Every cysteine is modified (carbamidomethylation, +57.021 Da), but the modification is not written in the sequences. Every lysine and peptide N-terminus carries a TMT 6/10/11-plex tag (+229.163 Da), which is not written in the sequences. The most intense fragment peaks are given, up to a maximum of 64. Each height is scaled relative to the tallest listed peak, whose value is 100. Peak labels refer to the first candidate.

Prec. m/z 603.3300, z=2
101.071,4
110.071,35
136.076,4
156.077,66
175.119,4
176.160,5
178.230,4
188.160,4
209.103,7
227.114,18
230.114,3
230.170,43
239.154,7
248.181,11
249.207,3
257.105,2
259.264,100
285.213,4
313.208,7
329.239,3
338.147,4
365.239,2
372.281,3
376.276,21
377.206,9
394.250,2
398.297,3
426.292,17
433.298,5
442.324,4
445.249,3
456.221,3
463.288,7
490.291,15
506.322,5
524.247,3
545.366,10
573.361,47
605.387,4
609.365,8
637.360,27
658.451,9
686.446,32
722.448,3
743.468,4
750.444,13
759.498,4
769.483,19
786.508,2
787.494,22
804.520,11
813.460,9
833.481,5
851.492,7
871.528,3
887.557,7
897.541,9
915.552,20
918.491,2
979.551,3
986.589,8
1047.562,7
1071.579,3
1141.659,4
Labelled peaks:
156.08 → y1 +H
227.11 → y2 +A
456.22 → y4 +TQ
377.21 → b1 +M[+15.9949]
490.29 → b2 +L
637.36 → b3 +F
750.44 → b4 +I
851.49 → b5 +T
979.55 → b6 +Q
209.10 → y2-H2O
338.15 → y3-NH3
426.29 → b2-CH4SO
573.36 → b3-CH4SO
686.45 → b4-CH4SO
787.49 → b5-CH4SO
833.48 → b5-H2O
915.55 → b6-CH4SO
986.59 → b7-CH4SO
609.37 → a3
722.45 → a4
101.07 → imm(Q)
110.07 → imm(H)
230.17 → cleaved tag
Suggested sequence: M[+15.9949]LFITQAH
Match confidence: near certain
Modifications: oxidation on M1
Chemical formula: C52[13C]4H89N12[15N]O14S
Precursor mass error: -1.9 ppm
Bonds covered: 7 of 7
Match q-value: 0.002
Protein: Spore coat protein S (cotS, P46914)
Residues: 58-65
Organism: Bacillus subtilis
Neutral mass: 1204.645 Da
Specificity: one end was not made by the enzyme
Order not shown by the fragments: none

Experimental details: Derived from Bacillus subtilis PY79. Digestion protease: trypsin. Data acquired on Orbitrap Fusion.